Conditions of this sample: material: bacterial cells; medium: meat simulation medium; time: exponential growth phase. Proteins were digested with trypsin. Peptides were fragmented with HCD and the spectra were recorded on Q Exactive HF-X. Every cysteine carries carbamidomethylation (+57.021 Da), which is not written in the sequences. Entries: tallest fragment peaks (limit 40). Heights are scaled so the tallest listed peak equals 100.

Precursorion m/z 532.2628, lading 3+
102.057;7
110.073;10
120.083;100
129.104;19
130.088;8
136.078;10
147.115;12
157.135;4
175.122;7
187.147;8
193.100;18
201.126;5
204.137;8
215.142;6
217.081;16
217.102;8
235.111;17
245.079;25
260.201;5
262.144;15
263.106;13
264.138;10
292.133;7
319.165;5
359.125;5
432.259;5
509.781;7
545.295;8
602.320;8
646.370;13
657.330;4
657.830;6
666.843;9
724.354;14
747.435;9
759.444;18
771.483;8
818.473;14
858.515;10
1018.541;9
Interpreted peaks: 147.12 y1 +K, 262.14 y2 +D, 759.44 y6, 858.52 y7 +V, 1018.54 y8 +C, 509.78 y8++, 545.30 y9++ +A, 602.32 y10++ +N, 666.84 y11++ +E, 724.35 y12++ +D, 263.11 b2 +FD, 129.10 y1-H2O, 130.09 y1-NH3, 657.83 y11-H2O++, 235.11 a2, 245.08 internal-DE, 359.13 internal-DEN, 102.06 imm E, 120.08 imm F
Top candidate: FDENACVIIRDDK, confident, 99%
Matched intensity: 63%
Bonds covered: 9 of 12
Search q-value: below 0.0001
Residues the ladder does not order: I8-D11